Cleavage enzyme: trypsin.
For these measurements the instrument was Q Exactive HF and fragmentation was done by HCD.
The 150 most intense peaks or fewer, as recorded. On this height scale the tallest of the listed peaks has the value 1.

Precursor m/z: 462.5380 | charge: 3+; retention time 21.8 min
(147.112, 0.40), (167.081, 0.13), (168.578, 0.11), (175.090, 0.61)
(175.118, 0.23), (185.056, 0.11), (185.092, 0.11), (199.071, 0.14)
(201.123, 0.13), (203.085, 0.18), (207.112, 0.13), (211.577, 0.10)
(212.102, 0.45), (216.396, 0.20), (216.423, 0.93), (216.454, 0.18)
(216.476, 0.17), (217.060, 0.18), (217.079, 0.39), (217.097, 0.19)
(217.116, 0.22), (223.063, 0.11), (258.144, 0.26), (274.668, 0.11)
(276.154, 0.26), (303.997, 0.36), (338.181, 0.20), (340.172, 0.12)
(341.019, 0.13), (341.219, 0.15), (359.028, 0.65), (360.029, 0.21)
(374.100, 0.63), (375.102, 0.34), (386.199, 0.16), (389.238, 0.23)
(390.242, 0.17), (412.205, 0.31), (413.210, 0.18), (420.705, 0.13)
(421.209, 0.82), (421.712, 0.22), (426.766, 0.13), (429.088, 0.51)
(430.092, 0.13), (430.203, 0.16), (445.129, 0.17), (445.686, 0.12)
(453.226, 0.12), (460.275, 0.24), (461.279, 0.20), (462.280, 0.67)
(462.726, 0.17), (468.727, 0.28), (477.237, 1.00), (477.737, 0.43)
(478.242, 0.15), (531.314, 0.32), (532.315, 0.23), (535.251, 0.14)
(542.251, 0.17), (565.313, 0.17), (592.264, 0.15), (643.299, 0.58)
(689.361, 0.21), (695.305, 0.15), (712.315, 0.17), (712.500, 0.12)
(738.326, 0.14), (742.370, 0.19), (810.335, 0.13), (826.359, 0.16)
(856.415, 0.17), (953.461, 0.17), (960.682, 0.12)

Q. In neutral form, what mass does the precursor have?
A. (m/z − 1.00728) × 3 = 1384.592 Da.

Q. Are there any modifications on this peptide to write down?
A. No modification to report.

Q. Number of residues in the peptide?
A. Peptide length = 12 residues.

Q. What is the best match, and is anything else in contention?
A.
* AMDDPNVTEHEK, almost certain

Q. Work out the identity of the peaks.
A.
147.11 → y1
175.09 → a2
203.09 → b2
207.11 → y3++
258.14 → y2-H2O
276.15 → y2
468.73 → y8-NH3++
477.24 → y8++
477.74 → y8++ isotope
478.24 → y8++ 2nd isotope
542.25 → y4
592.26 → y10++
643.30 → y5
742.37 → y6
856.42 → y7
953.46 → y8